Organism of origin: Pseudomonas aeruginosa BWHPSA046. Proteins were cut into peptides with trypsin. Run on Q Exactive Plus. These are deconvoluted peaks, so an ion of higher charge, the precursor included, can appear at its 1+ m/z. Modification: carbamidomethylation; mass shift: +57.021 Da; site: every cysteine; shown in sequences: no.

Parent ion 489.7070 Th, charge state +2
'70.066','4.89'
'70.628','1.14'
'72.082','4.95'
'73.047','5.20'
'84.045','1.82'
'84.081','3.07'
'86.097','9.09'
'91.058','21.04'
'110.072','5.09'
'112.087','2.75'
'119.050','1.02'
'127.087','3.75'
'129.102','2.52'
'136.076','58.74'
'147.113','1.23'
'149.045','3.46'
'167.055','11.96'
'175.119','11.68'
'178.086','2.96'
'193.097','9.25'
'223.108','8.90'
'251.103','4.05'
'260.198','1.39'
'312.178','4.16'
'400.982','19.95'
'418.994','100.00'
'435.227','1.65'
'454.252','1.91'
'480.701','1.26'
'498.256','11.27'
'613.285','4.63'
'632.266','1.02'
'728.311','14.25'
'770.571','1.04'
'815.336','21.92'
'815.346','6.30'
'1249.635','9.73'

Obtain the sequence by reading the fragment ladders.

Precursor record: m/z 489.7070 | charge 2+ | neutral mass 977.399 Da.

y series (read from the C-terminus; start 19.018, water plus a proton):
y1 175.119: +156.101 = R
y2 312.178: +137.059 = H
y3 498.256: +186.078 = W
y4 613.285: +115.029 = D
y5 728.311: +115.026 = D
y6 815.346: +87.035 = S
End of the y ladder to MH+: 163.06 = Y

Sequence matched: YSDDWHR (theoretical mass 977.399 Da).

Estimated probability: 0.99
Ions assigned:
- 110.072: immonium H
- 112.087: immonium R-NH3
- 136.076: immonium Y
- 175.119: y(1)
- 223.108: a(2)
- 251.103: b(2)
- 312.178: y(2)
- 480.701: precursor-H2O++
- 498.256: y(3)
- 613.285: y(4)
- 728.311: y(5)
- 815.346: y(6)